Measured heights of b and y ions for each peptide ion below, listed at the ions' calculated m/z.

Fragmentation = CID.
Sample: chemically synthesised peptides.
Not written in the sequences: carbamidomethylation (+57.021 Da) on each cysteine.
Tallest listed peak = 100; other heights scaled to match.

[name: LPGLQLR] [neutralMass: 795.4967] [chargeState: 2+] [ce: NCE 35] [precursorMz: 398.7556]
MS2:
• [342.2136, 100] = y(6)^2+
• [586.3671, 21] = y(5)
• [683.4199, 7] = y(6)
• [211.1441, 4] = b(2)
• [416.2616, 4] = y(3)
• [381.2496, 1] = b(4)
• [529.3456, 1] = y(4)
• [288.2030, 1] = y(2)
• [268.1656, 1] = b(3)
• [175.1190, 1] = y(1)
• [509.3082, 1] = b(5)
• [622.3923, 1] = b(6)
• [293.6872, 1] = y(5)^2+
• [265.1765, 1] = y(4)^2+

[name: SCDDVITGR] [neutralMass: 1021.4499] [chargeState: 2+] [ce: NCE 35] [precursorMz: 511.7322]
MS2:
• [775.3945, 100] = y(7)
• [446.2722, 84] = y(4)
• [333.1881, 50] = y(3)
• [577.1923, 32] = b(5)
• [248.0699, 27] = b(2)
• [660.3675, 27] = y(6)
• [545.3406, 20] = y(5)
• [690.2763, 19] = b(6)
• [478.1238, 16] = b(4)
• [468.2162, 13] = y(8)^2+
• [232.1404, 13] = y(2)
• [363.0969, 11] = b(3)
• [791.3240, 7] = b(7)
• [175.1190, 2] = y(1)
• [848.3455, 1] = b(8)
• [273.1739, 1] = y(5)^2+
• [388.2009, 1] = y(7)^2+
• [935.4251, 1] = y(8)
• [223.6397, 1] = y(4)^2+

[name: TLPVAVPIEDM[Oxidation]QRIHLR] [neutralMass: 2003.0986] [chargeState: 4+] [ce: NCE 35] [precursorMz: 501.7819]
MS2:
• [215.1390, 100] = b(2)
• [475.2540, 65] = y(11)^3+
• [712.3774, 41] = y(11)^2+
• [607.3090, 15] = y(9)^2+
• [564.9786, 14] = y(14)^3+
• [482.2973, 13] = b(5)
• [581.3657, 11] = b(6)
• [797.4301, 11] = y(13)^2+
• [531.9559, 7] = y(13)^3+
• [485.2742, 7] = y(7)^2+
• [663.8510, 7] = y(10)^2+
• [405.2084, 4] = y(9)^3+
• [542.7877, 4] = y(8)^2+
• [425.2619, 3] = y(3)
• [288.2030, 3] = y(2)
• [411.2602, 2] = b(4)
• [312.1918, 2] = b(3)
• [694.4471, 2] = y(5)
• [175.1190, 2] = y(1)
• [213.1346, 2] = y(3)^2+
• [362.1942, 2] = y(8)^3+
• [790.4293, 1] = b(14)^2+
• [538.3460, 1] = y(4)
• [508.2768, 1] = y(12)^3+
• [323.8519, 1] = y(7)^3+
• [791.5026, 1] = b(8)
• [232.1539, 1] = y(5)^3+
• [846.9644, 1] = y(14)^2+
• [442.9031, 1] = y(10)^3+
• [822.5057, 1] = y(6)
• [142.4255, 1] = y(3)^3+
• [915.5007, 1] = b(16)^2+
• [952.0327, 1] = y(16)^2+
• [920.5452, 1] = b(9)
• [180.1202, 1] = y(4)^3+

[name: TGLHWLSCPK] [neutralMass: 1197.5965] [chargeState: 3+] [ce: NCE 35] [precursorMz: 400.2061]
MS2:
• [549.2817, 100] = y(9)^2+
• [520.7709, 56] = y(8)^2+
• [491.2282, 33] = y(4)
• [464.2289, 17] = y(7)^2+
• [159.0764, 12] = b(2)
• [604.3123, 9] = y(5)
• [790.3916, 9] = y(6)
• [354.6950, 5] = b(6)^2+
• [409.2194, 4] = b(4)
• [298.1530, 4] = b(5)^2+
• [272.1605, 3] = b(3)
• [244.1656, 3] = y(2)
• [478.2263, 2] = b(8)^2+
• [246.1178, 2] = y(4)^2+
• [404.1962, 1] = y(3)
• [595.2987, 1] = b(5)
• [526.7527, 1] = b(9)^2+
• [205.1133, 1] = b(4)^2+
• [147.1128, 1] = y(1)
• [708.3828, 1] = b(6)
• [302.6598, 1] = y(5)^2+
• [395.6995, 1] = y(6)^2+
• [927.4506, 1] = y(7)
• [795.4148, 1] = b(7)
• [955.4454, 1] = b(8)

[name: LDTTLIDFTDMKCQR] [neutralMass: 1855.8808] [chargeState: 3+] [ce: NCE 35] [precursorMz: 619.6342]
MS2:
• [814.8922, 100] = y(13)^2+
• [657.3025, 72] = y(10)^2+
• [657.3818, 72] = b(6)
• [713.8445, 51] = y(11)^2+
• [764.3683, 31] = y(12)^2+
• [872.4056, 16] = y(14)^2+
• [600.7604, 15] = y(9)^2+
• [543.2469, 15] = y(8)^2+
• [544.2977, 13] = b(5)
• [229.1183, 7] = b(2)
• [361.6754, 7] = y(5)^2+
• [591.3032, 4] = y(4)
• [431.2137, 4] = b(4)
• [419.1889, 3] = y(6)^2+
• [330.1660, 2] = b(3)
• [841.8918, 2] = b(14)^2+
• [463.2082, 2] = y(3)
• [469.7128, 2] = y(7)^2+
• [772.4087, 2] = b(7)
• [303.1775, 1] = y(2)
• [722.3436, 1] = y(5)
• [777.8625, 1] = b(13)^2+
• [1020.5248, 1] = b(9)
• [837.3705, 1] = y(6)
• [296.1552, 1] = y(4)^2+
• [1135.5518, 1] = b(10)
• [919.4771, 1] = b(8)
• [938.4183, 1] = y(7)
• [232.1077, 1] = y(3)^2+
• [1085.4867, 1] = y(8)
• [175.1190, 1] = y(1)
• [1200.5135, 1] = y(9)
• [1394.6871, 1] = b(12)

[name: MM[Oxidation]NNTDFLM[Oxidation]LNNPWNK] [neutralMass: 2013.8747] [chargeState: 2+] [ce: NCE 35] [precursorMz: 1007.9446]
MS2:
• [885.4577, 100] = y(7)
• [544.2878, 91] = y(4)
• [1471.6014, 87] = b(12)
• [1032.4932, 85] = y(8)
• [772.3737, 71] = y(6)
• [1407.6726, 68] = y(11)
• [658.3307, 58] = y(5)
• [1292.6456, 58] = y(10)
• [1145.5771, 52] = y(9)
• [983.3961, 39] = b(8)
• [1357.5585, 32] = b(11)
• [1508.7202, 29] = y(12)
• [1130.4315, 28] = b(9)
• [868.9067, 24] = y(14)^2+
• [1622.7632, 23] = y(13)
• [723.2437, 22] = b(6)
• [1243.5156, 21] = b(10)
• [608.2167, 18] = b(5)
• [1754.7335, 13] = b(14)
• [870.3121, 12] = b(7)
• [1736.8060, 11] = y(14)
• [942.4244, 9] = y(15)^2+
• [447.2350, 9] = y(3)
• [1868.7765, 8] = b(15)
• [507.1690, 8] = b(4)
• [704.3399, 7] = y(11)^2+
• [393.1261, 5] = b(3)
• [573.2922, 5] = y(9)^2+
• [811.8852, 5] = y(13)^2+
• [1568.6542, 3] = b(13)

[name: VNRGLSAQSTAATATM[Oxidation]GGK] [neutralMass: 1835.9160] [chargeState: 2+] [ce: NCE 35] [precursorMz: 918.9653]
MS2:
• [1156.6069, 100] = b(12)
• [1328.6917, 80] = b(14)
• [1085.5698, 79] = b(11)
• [1257.6545, 71] = b(13)
• [826.4530, 63] = b(8)
• [681.3236, 58] = y(7)
• [1429.7394, 42] = b(15)
• [869.4310, 40] = y(18)^2+
• [1011.4775, 39] = y(11)
• [752.3607, 38] = y(8)
• [1014.5327, 37] = b(10)
• [698.3944, 37] = b(7)
• [540.3253, 31] = b(5)
• [823.3978, 30] = y(9)
• [509.2388, 30] = y(5)
• [715.3734, 30] = b(15)^2+
• [580.2759, 30] = y(6)
• [1297.6052, 24] = y(14)
• [627.3573, 20] = b(6)
• [370.2197, 20] = b(3)
• [1210.5732, 19] = y(13)
• [1467.7108, 18] = y(16)
• [812.4096, 17] = y(17)^2+
• [1576.7748, 16] = b(16)
• [845.9125, 15] = b(18)^2+
• [1139.5361, 14] = y(12)
• [1633.7963, 9] = b(17)
• [408.1911, 8] = y(4)
• [261.1557, 8] = y(3)
• [788.8911, 7] = b(16)^2+
• [427.2412, 7] = b(4)
• [578.8071, 7] = b(12)^2+
• [1690.8177, 7] = b(18)
• [734.3590, 7] = y(16)^2+
• [664.8495, 6] = b(14)^2+
• [817.4017, 5] = b(17)^2+
• [629.3309, 4] = b(13)^2+
• [543.2885, 4] = b(11)^2+
• [457.2462, 2] = b(9)^2+
• [705.8483, 2] = y(15)^2+
• [506.2424, 2] = y(11)^2+
• [412.2025, 1] = y(9)^2+
• [1410.6893, 1] = y(15)
• [913.4850, 1] = b(9)
• [924.4455, 1] = y(10)

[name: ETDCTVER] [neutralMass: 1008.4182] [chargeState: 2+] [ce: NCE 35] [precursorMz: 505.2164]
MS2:
• [175.1190, 100] = y(1)
• [835.3138, 59] = b(7)
• [304.1616, 56] = y(2)
• [390.1713, 44] = y(6)^2+
• [403.2299, 30] = y(3)
• [440.6951, 26] = y(7)^2+
• [231.0975, 24] = b(2)
• [779.3352, 17] = y(6)
• [706.2712, 12] = b(6)
• [607.2028, 10] = b(5)
• [664.3083, 7] = y(5)
• [332.6578, 5] = y(5)^2+
• [880.3829, 5] = y(7)
• [346.1245, 1] = b(3)

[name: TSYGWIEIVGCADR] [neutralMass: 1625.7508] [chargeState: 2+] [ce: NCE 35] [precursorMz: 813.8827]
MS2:
• [578.2351, 100] = y(5)
• [1032.5143, 69] = y(9)
• [919.4302, 66] = y(8)
• [677.3035, 54] = y(6)
• [719.8428, 33] = y(12)^2+
• [1049.5303, 32] = b(9)
• [521.2137, 28] = y(4)
• [790.3876, 24] = y(7)
• [1275.6150, 17] = y(11)
• [708.3351, 15] = b(6)
• [950.4618, 15] = b(8)
• [1106.5516, 13] = b(10)
• [1218.5936, 13] = y(10)
• [595.2511, 9] = b(5)
• [1452.6464, 6] = b(13)
• [1266.5823, 5] = b(11)
• [837.3777, 5] = b(7)
• [361.1830, 4] = y(3)
• [763.3588, 4] = y(13)^2+
• [1337.6195, 3] = b(12)
• [290.1459, 3] = y(2)
• [409.1718, 2] = b(4)
• [1438.6783, 2] = y(12)
• [638.3112, 1] = y(11)^2+
• [516.7607, 1] = y(9)^2+
• [460.2187, 1] = y(8)^2+
• [609.8004, 1] = y(10)^2+
• [352.1503, 1] = b(3)